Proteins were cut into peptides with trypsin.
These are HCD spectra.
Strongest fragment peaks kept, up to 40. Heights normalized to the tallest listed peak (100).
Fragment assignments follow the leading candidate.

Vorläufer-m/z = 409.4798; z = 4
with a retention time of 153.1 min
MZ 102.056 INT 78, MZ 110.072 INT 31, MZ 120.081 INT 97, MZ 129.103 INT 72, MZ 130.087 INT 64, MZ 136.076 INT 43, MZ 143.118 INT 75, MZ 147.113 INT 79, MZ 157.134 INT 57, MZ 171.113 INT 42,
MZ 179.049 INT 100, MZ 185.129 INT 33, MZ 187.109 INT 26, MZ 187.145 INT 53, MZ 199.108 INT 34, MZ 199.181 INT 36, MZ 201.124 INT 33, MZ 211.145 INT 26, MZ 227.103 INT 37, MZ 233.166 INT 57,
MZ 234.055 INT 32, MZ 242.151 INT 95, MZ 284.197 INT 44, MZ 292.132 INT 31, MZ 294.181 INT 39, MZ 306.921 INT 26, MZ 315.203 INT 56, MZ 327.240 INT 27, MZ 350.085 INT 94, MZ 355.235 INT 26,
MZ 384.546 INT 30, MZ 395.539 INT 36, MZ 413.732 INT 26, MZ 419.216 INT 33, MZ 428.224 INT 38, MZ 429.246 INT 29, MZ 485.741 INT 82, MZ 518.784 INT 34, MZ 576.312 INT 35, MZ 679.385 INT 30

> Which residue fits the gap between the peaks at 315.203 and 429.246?
The peaks are 114.043 apart, matching asparagine (N) with residue mass 114.043.

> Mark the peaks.
120.081 F immonium, 242.151 b3, 147.113 y1, 102.056 E immonium, 129.103 y1-H2O, 130.087 y1-NH3, 315.203 y3, 284.197 internal-GLL, 576.312 y10++, 518.784 y9-H2O++, 201.124 y2-NH3, 110.072 H immonium, 679.385 y6, 384.546 y10+++, 429.246 y4, 327.240 a4, 355.235 b4, 413.732 y7++

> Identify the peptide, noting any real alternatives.
* AGLLEPEVFHLNPAK 99%